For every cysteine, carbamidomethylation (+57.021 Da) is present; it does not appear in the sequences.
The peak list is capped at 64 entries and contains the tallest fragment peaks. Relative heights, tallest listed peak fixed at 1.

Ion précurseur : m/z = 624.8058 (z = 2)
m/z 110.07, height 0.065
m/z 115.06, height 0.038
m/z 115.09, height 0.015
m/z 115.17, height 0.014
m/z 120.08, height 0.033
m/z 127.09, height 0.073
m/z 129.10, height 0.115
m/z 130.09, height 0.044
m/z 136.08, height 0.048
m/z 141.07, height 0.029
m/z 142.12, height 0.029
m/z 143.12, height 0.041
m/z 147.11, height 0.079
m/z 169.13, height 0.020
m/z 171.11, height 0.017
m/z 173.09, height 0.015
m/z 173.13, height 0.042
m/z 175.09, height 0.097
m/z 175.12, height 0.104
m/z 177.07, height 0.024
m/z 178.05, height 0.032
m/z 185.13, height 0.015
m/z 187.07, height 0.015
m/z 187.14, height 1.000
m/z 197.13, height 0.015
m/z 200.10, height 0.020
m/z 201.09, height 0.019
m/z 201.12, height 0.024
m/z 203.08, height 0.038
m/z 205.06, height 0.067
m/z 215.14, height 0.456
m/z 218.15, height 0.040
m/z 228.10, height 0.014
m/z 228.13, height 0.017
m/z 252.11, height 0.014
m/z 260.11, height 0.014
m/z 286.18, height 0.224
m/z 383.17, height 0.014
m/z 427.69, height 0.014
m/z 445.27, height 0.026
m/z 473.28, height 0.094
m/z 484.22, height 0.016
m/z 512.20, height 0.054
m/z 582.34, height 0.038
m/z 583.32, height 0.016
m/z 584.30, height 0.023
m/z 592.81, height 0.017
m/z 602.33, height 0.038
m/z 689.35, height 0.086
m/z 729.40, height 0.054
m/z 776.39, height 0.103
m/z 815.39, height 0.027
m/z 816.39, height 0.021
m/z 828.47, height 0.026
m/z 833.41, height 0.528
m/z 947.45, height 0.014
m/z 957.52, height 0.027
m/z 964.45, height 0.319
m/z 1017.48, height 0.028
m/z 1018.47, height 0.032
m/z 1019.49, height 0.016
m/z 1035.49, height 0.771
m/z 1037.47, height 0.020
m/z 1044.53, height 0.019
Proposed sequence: M(+15.99)GSEVFHNLAK
Estimated confidence: 90%
Mods: oxidation on M1
Calculated monoisotopic mass: 1247.5969 Da
Precursor mass error: +0.2 ppm
Backbone bonds with an ion: 8 of 10
Fragment annotation: Imm-H 110.07; Imm-F 120.08; y1-H2O 129.10; y1-NH3 130.09; b2-CH4SO 141.07; y1 147.11; a2 177.07; y2-NH3 201.12; b2 205.06; y2 218.15; b3-CH4SO 228.10; y4 445.27; y5 582.34; precursor-CH4SO++ 592.81; y6 729.40; y7 828.47; y8 957.52; y9 1044.53
Apparently also in the isolation window: TIAMGSSEGLQR, charge 2, m/z 625.31; its peaks: y1 175.12; b2 215.14; b3 286.18; y4 473.28; y5 602.33; y6 689.35; y7 776.39; y8 833.41; b10 947.45; y9 964.45; y10 1035.49

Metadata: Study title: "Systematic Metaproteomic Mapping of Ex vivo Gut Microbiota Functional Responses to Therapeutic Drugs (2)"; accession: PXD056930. Conditions of this sample: organism: human gut metagenome; material: feces (ex vivo cultured gut microbiota). Protein digestion was performed with trypsin. The peptide ions were fragmented by HCD; the mass spectrometer was Orbitrap Exploris 480.